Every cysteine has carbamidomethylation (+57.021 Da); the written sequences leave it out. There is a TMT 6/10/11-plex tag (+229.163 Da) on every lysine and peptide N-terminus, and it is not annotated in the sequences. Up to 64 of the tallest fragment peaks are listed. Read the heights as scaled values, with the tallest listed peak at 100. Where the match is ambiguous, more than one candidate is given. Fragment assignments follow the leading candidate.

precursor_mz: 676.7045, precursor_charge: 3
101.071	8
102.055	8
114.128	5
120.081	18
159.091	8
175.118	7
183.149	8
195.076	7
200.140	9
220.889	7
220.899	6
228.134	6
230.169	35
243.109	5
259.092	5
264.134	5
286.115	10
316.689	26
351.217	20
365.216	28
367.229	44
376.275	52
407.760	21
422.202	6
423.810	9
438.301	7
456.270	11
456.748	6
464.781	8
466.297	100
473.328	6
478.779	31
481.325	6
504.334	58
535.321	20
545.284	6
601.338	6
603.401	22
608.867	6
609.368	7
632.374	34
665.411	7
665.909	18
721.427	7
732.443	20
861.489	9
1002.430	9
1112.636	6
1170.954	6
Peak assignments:
m/z 101.07: immonium Q
m/z 102.06: immonium E
m/z 200.14: int(LN-CO)
m/z 228.13: int(LN)
m/z 230.17: intact tag
m/z 259.09: int(EE)
m/z 316.69: b4-H3PO4++
m/z 365.22: b5-H3PO4++
m/z 367.23: b1+
m/z 376.28: y1+
m/z 438.30: a2+
m/z 466.30: b2+
m/z 478.78: b7-H3PO4++
m/z 504.33: y2+
m/z 535.32: b8-H3PO4++
m/z 603.40: y3+
m/z 632.37: b4-H3PO4+
m/z 732.44: y4+
m/z 861.49: y5+
Sequence: HVPS(ph)PLNLEEVQK (99%)
PTMs: phosphorylation on S4; Chemical formula: C82[13C]8H149N20[15N]2O28P; Matched intensity: 67%; Cleavages seen: 7 of 12; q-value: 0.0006; Organism: Mus musculus; Measured neutral mass: 2027.092 Da

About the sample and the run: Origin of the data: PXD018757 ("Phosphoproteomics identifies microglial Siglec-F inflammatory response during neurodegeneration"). Source organism: Mus musculus. Sample conditions: method: TMT labelled, phosphopeptide enrichment, LC-MS/MS. The proteins underwent trypsin digestion. Spectra were acquired by HCD fragmentation.